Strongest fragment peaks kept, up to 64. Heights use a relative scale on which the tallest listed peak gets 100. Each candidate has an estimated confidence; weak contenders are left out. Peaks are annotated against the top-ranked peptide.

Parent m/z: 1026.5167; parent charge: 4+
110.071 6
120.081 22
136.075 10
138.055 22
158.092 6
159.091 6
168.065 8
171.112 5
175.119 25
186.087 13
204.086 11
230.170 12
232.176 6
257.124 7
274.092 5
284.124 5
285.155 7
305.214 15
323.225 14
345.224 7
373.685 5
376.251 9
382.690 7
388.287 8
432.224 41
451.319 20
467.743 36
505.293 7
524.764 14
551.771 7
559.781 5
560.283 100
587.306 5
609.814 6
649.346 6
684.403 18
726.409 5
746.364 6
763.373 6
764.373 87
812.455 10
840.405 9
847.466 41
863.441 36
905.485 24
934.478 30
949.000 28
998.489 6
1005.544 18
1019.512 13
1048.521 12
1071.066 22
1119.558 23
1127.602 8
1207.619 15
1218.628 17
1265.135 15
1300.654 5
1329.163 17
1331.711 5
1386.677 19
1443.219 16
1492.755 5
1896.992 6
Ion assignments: immonium Y = 136.075, y1-NH3 = 158.092, internal VA = 171.112, y1 = 175.119, internal AN = 186.087, internal ANA = 257.124, internal VAN = 285.155, intact tag = 305.214, y3 = 345.224, b1 = 376.251, b2 = 505.293, b4 = 649.346, y6 = 684.403, y10++ = 726.409, b5-H2O = 746.364, b5 = 764.373, y12++ = 812.455, y7 = 847.466, b6 = 863.441, y14++ = 905.485, b7 = 934.478, y15++ = 949.000, y16++ = 1005.544, y9 = 1019.512, b8 = 1048.521, y17++ = 1071.066, b9 = 1119.558, y18++ = 1127.602, y19++ = 1207.619, b10 = 1218.628, y20++ = 1265.135, y21++ = 1300.654, y22++ = 1329.163, b11 = 1331.711, y23++ = 1386.677, y24++ = 1443.219, y25++ = 1492.755, y15 = 1896.992
Best hit: (+304.21)-AEGSDVANAVLDGADC(+57.02)IMLSGETAK(+304.21)GDYPLEAVR [high, 99%]
Calculated mass: 4102.0484 Da | Error: -2.6 ppm | Matched intensity: 61% | Bond coverage: 26 of 33 | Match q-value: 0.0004 | From protein: Pyruvate kinase PKM (PKM, P14618) | Protein's organism: Homo sapiens | Measured neutral mass: 4102.038 Da

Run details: Species: Homo sapiens. Digestion protease: trypsin. For these measurements the instrument was Orbitrap Exploris 480 and fragmentation was done by HCD.